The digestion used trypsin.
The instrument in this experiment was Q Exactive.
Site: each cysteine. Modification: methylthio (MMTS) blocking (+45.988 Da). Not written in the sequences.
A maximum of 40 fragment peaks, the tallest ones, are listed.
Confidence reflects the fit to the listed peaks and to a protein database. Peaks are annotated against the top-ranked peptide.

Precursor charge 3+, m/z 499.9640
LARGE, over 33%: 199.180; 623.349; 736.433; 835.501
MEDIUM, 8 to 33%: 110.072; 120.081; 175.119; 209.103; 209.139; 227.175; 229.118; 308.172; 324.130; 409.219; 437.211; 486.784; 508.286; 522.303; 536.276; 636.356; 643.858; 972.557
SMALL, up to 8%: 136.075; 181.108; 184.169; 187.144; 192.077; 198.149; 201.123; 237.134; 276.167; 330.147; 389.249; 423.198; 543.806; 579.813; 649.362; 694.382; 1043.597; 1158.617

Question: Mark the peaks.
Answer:
- y1 +R, 175.119
- y2 +T, 276.167
- y3 +L, 389.249
- y5 +SF, 623.349
- y6 +L, 736.433
- y7 +V, 835.501
- y8 +H, 972.557
- y8++, 486.784
- y9 +A, 1043.597
- y9++, 522.303
- y10 +D, 1158.617
- y10++, 579.813
- y11++ +I, 636.356
- b2 +LI, 227.175
- a2, 199.180
- internal-AH-CO, 181.108
- internal-LS, 201.123
- internal-AH, 209.103
- internal-HV-CO, 209.139
- internal-ID, 229.118
- internal-HV, 237.134
- internal-AHV, 308.172
- internal-DAH, 324.130
- internal-DAHV, 423.198
- internal-IDAH, 437.211
- H immonium, 110.072
- F immonium, 120.081

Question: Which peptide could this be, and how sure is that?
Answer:
1) LIIDAHVLSFLTR - confident, 99%

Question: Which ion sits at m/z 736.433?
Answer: Peak at m/z 736.433, assigned y6: the last 6 residues (LSFLTR), charge 1+.

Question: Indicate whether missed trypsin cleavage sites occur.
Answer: The peptide contains none.

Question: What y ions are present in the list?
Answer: y1, y2, y3, y5, y6, y7, y8, y9, y10 and y11.